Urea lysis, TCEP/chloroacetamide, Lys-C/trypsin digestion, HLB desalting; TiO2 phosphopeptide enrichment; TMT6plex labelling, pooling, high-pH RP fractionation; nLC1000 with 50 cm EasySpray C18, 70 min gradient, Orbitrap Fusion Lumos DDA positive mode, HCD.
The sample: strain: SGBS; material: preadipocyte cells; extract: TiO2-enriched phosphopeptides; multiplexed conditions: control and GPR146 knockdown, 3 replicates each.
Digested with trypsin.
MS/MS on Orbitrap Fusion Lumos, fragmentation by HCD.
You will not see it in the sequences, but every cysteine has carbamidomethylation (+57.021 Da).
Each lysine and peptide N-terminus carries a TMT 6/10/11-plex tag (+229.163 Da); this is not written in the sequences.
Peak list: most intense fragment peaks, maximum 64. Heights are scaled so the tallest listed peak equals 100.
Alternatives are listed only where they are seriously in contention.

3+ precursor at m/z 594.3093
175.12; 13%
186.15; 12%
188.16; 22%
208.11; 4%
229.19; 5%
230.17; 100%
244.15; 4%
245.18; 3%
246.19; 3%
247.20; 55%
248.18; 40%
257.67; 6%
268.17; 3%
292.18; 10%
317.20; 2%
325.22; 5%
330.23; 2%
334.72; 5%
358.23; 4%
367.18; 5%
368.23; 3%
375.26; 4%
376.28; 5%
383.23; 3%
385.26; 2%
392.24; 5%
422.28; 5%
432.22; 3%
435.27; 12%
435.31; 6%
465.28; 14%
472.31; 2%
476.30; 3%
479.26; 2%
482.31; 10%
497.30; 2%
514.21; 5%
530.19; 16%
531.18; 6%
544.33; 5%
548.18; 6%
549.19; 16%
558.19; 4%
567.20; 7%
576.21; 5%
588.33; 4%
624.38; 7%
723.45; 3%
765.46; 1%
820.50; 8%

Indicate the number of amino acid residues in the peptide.
13 residues.

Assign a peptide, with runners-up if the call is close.
QRS[+79.9663]LS[+79.9663]PVAAPPLR 99%

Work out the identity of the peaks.
y1 = 175.12; whole tag = 230.17; b2++ = 257.67; b3-H3PO4++ = 292.18; a1 = 330.23; b1 = 358.23; y3-NH3 = 368.23; y3 = 385.26; b5-H3PO4++ = 432.22; y4-NH3 = 465.28; y4 = 482.31; b2-NH3 = 497.30; y6 = 624.38; y7 = 723.45; y8 = 820.50